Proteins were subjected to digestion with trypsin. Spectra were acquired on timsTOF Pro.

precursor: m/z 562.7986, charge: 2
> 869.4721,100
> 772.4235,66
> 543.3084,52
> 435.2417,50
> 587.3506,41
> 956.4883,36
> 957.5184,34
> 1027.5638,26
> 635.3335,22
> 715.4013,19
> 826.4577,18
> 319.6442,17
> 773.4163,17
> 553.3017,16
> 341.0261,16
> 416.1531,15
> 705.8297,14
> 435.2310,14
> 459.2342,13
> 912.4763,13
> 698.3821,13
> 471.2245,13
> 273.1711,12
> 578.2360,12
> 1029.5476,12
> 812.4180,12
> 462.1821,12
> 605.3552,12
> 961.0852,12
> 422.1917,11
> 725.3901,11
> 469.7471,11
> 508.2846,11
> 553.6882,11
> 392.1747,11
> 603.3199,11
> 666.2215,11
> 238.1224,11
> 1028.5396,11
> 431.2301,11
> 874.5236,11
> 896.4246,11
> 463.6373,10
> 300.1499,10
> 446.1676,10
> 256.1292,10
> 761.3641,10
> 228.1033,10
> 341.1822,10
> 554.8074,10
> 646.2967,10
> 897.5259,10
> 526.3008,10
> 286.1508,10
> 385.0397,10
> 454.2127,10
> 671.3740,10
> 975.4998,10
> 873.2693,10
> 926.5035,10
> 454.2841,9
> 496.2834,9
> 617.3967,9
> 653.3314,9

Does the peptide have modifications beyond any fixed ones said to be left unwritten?
The answer is no.

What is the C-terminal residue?
The residue is arginine (R).

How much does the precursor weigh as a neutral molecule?
The neutral mass is 1123.583 Da, from (m/z − 1.00728) × 2.

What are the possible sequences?
PASPGQLTTPR (almost certain)

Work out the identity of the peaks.
b3-H2O at 238.12 | b3 at 256.13 | y8(2+) at 435.24 | y9-H2O(2+) at 469.75 | y5 at 587.35 | y6-NH3 at 698.38 | y6 at 715.40 | y7 at 772.42 | y8 at 869.47 | y9 at 956.49 | y10 at 1027.56